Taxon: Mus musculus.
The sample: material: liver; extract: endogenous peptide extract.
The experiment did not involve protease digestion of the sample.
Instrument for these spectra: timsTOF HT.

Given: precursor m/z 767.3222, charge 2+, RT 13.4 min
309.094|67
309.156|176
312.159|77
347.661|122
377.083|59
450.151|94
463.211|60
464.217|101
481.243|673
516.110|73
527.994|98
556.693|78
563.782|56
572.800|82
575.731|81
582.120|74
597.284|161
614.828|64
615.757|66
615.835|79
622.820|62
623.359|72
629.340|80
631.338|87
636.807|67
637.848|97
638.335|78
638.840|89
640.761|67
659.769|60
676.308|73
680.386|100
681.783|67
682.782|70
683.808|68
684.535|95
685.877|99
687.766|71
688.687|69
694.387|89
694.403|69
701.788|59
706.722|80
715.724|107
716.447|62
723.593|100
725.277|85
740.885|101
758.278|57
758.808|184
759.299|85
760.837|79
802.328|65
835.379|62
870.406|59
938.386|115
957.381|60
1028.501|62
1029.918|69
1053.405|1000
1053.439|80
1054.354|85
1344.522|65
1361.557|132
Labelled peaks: y5 at 481.243; b9 at 938.386; b10 +D at 1053.405; b13 +PPN at 1361.557; y5-NH3 at 464.217; b13-NH3 at 1344.522; precursor-NH3²⁺ at 758.808; int PPN at 309.156
Leading candidate: PPDTPEGDEDPPNPG
Confidence: toss-up, 60%
Competing matches: another sequence or form (toss-up, 40%)
Neutral mass: 1532.630 Da